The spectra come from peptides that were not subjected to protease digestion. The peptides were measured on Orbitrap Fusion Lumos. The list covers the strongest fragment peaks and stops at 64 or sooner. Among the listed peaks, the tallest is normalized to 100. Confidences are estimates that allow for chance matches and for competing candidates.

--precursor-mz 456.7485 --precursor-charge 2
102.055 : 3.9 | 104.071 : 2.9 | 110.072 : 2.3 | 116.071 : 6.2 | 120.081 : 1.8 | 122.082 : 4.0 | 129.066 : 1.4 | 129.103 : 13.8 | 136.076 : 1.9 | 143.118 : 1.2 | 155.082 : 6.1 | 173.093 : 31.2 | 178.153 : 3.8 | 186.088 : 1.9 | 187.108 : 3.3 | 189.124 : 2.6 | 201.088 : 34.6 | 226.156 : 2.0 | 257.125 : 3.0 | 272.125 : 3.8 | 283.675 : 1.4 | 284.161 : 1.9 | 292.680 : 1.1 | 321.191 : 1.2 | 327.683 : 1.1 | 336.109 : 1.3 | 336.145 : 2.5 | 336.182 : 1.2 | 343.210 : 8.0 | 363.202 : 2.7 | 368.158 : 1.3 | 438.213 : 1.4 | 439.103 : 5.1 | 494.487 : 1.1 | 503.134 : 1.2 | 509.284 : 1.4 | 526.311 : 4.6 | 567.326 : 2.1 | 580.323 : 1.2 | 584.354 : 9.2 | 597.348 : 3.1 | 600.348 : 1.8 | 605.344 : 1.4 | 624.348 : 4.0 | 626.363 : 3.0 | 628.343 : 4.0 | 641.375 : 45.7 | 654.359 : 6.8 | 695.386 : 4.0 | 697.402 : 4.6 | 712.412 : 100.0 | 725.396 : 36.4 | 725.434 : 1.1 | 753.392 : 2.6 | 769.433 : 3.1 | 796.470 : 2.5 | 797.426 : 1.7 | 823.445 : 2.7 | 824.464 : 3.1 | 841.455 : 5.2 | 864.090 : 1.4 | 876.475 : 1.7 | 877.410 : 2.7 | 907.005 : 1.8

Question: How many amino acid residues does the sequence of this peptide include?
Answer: 9 residues.

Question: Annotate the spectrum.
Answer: 116.071 y1, 584.354 y5, 292.680 y5 2+, 641.375 y6, 321.191 y6 2+, 712.412 y7, 841.455 y8, 201.088 b2, 272.125 b3, 797.426 b8, 567.326 y5-NH3, 283.675 y5-H2O 2+, 624.348 y6-NH3, 695.386 y7-NH3, 823.445 y8-H2O, 173.093 a2, 769.433 a8, 129.066 internal AG, 155.082 internal GP, 102.055 imm E

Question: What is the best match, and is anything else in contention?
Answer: AEAGPRKSP
Probability correct: 98%